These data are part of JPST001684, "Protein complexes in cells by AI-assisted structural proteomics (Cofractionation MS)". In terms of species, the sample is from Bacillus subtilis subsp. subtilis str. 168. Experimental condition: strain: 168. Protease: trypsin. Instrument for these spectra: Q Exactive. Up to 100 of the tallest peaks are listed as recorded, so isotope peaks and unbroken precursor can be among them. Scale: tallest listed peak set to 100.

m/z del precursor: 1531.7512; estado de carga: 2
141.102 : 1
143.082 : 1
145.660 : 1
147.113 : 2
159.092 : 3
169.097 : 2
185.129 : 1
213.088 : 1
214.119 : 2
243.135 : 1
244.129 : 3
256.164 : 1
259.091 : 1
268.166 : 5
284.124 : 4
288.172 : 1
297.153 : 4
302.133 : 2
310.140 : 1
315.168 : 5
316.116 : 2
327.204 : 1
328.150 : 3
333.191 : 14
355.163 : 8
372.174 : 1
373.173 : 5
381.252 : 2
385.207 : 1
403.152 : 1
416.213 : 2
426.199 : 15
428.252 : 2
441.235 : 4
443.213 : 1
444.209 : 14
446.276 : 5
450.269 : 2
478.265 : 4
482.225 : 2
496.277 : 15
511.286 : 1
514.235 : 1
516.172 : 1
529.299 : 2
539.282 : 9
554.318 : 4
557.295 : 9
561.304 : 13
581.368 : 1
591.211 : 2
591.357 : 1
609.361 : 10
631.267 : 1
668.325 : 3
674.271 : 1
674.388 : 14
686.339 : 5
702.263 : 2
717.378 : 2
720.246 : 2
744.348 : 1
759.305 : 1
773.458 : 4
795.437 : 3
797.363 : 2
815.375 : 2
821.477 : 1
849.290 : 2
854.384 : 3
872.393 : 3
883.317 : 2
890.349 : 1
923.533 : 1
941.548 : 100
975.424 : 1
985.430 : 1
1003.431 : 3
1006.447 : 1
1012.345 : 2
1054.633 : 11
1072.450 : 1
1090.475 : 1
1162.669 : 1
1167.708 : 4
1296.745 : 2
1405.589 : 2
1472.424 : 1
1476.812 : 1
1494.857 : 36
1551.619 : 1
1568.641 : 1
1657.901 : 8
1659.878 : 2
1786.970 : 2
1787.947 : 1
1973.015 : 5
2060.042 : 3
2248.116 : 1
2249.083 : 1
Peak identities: 141.102 -> internal PA-CO, 143.082 -> internal AA, 147.113 -> y1+, 159.092 -> imm W, 169.097 -> internal PA, 185.129 -> internal AI, 213.088 -> b2-H2O+, 214.119 -> internal AAA, 243.135 -> internal IE, 244.129 -> internal TAA, 256.164 -> internal AAI, 259.091 -> internal EE, 268.166 -> internal PAV, 284.124 -> b3-H2O+, 302.133 -> b3+, 310.140 -> internal PTE-H2O, 315.168 -> internal TAAA, 316.116 -> internal EEG, 327.204 -> internal AAAI, 328.150 -> internal PTE, 333.191 -> y2+, 355.163 -> b4-H2O+, 372.174 -> internal IEE, 373.173 -> b4+, 381.252 -> internal IPAV, 385.207 -> internal AAIE, 416.213 -> a5+, 426.199 -> b5-H2O+, 441.235 -> internal PTEL, 443.213 -> internal AIEE, 444.209 -> b5+, 446.276 -> y3+, 496.277 -> internal PAVID, 529.299 -> a6+, 539.282 -> b6-H2O+, 554.318 -> internal PTELI, 557.295 -> b6+, 561.304 -> y4+, 609.361 -> internal PAVIDI, 668.325 -> b7-H2O+, 674.388 -> y5+, 686.339 -> b7+, 773.458 -> y6+, 797.363 -> b8-H2O+, 815.375 -> b8+, 854.384 -> b9-H2O+, 872.393 -> b9+, 923.533 -> y8-H2O+, 941.548 -> y8+, 985.430 -> b10-H2O+, 1003.431 -> b10+, 1054.633 -> y9+, 1072.450 -> b11-H2O+, 1090.475 -> b11+, 1167.708 -> y10+, 1296.745 -> y11+, 1405.589 -> b14+, 1494.857 -> y13+, 1568.641 -> b15+, 1657.901 -> y14+, 1786.970 -> y15+, 1973.015 -> y17+, 2060.042 -> y18+, 2248.116 -> y20+
Best candidate: ETAAAIEEGMSGEEYPTELIPAVIDIWK, 99%
PTMs: none
Error: +1.2 ppm
Backbone bonds with an ion: 22 of 27
Protein match: Uncharacterized protein YccF (yccF, O34478)
Location: 257-284
Protein's organism: Bacillus subtilis
Stretches of unproven order: E1-A3, G12-E13, P16-T17, P21-A22